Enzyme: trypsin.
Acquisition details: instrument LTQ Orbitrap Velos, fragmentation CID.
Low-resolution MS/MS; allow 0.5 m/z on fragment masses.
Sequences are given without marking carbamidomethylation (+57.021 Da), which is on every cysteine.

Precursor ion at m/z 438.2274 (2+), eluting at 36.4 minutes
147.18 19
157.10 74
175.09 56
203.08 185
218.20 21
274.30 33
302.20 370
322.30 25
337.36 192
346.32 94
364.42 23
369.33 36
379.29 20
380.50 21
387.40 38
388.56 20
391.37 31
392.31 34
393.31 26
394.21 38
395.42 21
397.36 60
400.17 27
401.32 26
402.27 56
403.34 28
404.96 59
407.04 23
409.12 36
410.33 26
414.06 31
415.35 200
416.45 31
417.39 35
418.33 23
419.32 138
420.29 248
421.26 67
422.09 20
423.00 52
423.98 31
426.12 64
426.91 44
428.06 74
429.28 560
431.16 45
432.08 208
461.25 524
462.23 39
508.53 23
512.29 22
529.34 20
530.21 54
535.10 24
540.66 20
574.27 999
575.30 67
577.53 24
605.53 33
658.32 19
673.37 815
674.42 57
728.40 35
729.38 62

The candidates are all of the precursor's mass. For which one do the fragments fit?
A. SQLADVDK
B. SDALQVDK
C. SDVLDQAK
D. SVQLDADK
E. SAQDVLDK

SDVLDQAK, choice C. How many b and y ions does each candidate match? 4 for A, 7 for B, 13 for C, 3 for D and 3 for E.

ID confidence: 0.99
Fragment matches: 147.18 y1; 175.09 a2; 203.08 b2; 218.20 y2; 302.20 b3; 337.36 y6(2+); 346.32 y3; 415.35 b4; 416.45 b4 iso1; 429.28 p-H2O(2+); 461.25 y4; 462.23 y4 iso1; 512.29 b5-H2O; 530.21 b5; 574.27 y5; 575.30 y5 iso1; 658.32 b6; 673.37 y6; 674.42 y6 iso1; 729.38 b7